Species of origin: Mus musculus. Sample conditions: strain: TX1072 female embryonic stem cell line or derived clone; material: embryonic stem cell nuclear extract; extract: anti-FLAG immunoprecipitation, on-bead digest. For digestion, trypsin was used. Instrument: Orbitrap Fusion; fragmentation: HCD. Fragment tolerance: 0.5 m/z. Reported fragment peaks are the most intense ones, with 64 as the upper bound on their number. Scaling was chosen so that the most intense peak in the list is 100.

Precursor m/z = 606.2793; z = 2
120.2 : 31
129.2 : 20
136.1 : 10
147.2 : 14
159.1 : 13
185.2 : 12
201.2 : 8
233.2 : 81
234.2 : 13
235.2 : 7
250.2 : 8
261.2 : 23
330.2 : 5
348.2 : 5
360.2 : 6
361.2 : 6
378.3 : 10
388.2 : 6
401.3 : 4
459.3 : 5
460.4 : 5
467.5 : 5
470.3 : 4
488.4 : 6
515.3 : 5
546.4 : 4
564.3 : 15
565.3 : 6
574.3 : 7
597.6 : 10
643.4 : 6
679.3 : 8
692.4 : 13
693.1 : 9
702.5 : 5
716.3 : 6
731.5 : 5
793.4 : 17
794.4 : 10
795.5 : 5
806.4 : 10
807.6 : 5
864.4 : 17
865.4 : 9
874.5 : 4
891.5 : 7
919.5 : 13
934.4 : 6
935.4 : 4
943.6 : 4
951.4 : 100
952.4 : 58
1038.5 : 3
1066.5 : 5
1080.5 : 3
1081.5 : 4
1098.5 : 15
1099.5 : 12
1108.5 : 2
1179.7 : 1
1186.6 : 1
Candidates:
1. LFSANDWQCK: 99%
Modifications: none; Elemental formula: C54H78N14O16S; Calculated mass: 1210.5441 Da; Precursor mass error: -0.0 ppm; Bonds covered: 9 of 9; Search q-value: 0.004; From protein: Zinc finger Ran-binding domain-containing protein 2 (Zranb2, Q9R020); Location: 63-72; Taxon: Mus musculus; Measured neutral mass: 1210.544 Da; Peptide ends: one end was not made by the enzyme; Order not fixed by the main ion series: none
Identified fragments: 951.4: y8, 233.2: a2, 952.4: y8 isotope, 120.2: immonium F, 261.2: b2, 129.2: y1-H2O, 793.4: y6, 864.4: y7, 564.3: y4, 1098.5: y9, 147.2: y1, 159.1: immonium W, 1099.5: y9 isotope, 806.4: a7, 597.6: prec-H2O++, 794.4: y6 isotope, 378.3: y3, 865.4: y7 isotope, 679.3: y5, 250.2: y2, 361.2: y3-NH3, 388.2: y6-H2O++, 360.2: y3-H2O, 565.3: y4 isotope, 515.3: b5-H2O, 330.2: b3-H2O, 348.2: b3, 546.4: y4-H2O, 401.3: b4-H2O, 1081.5: y9-NH3, 1080.5: y9-H2O